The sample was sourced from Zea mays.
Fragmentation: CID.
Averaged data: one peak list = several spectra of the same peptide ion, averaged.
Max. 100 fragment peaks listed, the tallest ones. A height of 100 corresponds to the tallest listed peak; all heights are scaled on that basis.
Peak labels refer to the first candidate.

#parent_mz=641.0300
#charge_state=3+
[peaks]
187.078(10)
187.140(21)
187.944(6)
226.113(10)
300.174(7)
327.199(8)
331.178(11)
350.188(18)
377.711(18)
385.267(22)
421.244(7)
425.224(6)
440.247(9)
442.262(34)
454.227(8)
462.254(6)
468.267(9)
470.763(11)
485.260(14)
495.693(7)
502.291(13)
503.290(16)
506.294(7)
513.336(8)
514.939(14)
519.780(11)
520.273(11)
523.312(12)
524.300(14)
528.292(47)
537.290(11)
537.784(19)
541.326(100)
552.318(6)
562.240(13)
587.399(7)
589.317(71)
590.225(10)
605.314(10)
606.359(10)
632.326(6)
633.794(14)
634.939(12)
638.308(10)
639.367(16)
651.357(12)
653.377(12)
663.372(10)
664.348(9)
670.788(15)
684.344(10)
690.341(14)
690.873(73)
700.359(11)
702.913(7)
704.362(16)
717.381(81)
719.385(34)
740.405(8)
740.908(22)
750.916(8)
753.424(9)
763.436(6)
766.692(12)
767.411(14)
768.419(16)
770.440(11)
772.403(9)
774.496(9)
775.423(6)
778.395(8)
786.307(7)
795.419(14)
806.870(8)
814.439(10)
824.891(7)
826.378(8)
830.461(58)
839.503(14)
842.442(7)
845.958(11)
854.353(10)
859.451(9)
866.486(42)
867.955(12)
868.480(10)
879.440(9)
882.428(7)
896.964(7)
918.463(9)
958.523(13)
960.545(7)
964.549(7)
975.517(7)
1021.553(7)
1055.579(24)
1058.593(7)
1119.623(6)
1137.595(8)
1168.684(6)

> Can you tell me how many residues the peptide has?
The peptide has 17 residues.

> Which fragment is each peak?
{"a2": 187.140, "internal PQ": 226.113, "internal VQV": 327.199, "y6-18^2": 350.188, "b4-17": 425.224, "b4": 442.262, "internal DLPQ": 454.227, "y8-18^2": 470.763, "y4-17": 485.260, "y4": 502.291, "a5": 513.336, "y9-17^2": 519.780, "y9-17^2 iso1": 520.273, "b5-18": 523.312, "b5-17": 524.300, "y9^2": 528.292, "b5": 541.326, "y5": 589.317, "y12^2": 690.873, "y6-17": 700.359, "y6": 717.381, "y13^2": 740.405, "b7": 753.424, "y14-18^2": 795.419, "y7": 830.461, "b8": 866.486, "y8": 958.523, "y9": 1055.579, "y10": 1168.684}

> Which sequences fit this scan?
TLVQVPDLPQLQSLVDR (very strong, 99%)

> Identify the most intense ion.
The peak at m/z 541.326 is the ion b5, which here means the first 5 residues (TLVQV), charge 1+.

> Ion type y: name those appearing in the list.
y4, y5, y6, y7, y8, y9, y10, y12 and y13.